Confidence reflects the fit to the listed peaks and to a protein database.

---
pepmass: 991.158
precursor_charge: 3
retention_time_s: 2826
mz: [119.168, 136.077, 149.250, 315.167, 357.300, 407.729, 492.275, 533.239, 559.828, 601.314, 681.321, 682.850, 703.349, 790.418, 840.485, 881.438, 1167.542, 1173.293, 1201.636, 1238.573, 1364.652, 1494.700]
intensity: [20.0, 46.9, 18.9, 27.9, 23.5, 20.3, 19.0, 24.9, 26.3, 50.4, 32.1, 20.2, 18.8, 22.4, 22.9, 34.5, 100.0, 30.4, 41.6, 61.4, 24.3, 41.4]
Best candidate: SGAVAM(+15.99)GLSAINLYIGQAAGDNTVEDYVR
Match confidence: probable
Mods: oxidation on M6 | Cleavages seen: 9 of 28 | Neutral mass: 2970.452 Da | Residues whose order the peaks leave open: S1-V4, A5-M6, G7-L8, S9-L13, Y14-I15, G16-A18, G20-N22, T23-V24, E25-R29
Annotated peaks:
imm(Y) 136.077
b(4)+ 315.167
b(6)+ 533.239
y(5)+ 681.321
b(8)+ 703.349
y(7)+ 881.438
y(10)+ 1167.542
b(13)+ 1201.636
y(11)+ 1238.573
y(14)+ 1494.700

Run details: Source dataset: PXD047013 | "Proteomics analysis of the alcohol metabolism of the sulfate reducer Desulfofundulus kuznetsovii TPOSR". Taxon: Desulfofundulus sp. TPOSR. Conditions of this sample: strain: TPOSR (DSM 110707); genome: GCF_011393055.1; material: cells; treatment: lactate (20 mM) as electron donor; time: mid-exponential phase. The protein sample was treated with trypsin for digestion. Setup: Orbitrap Exploris 480, HCD.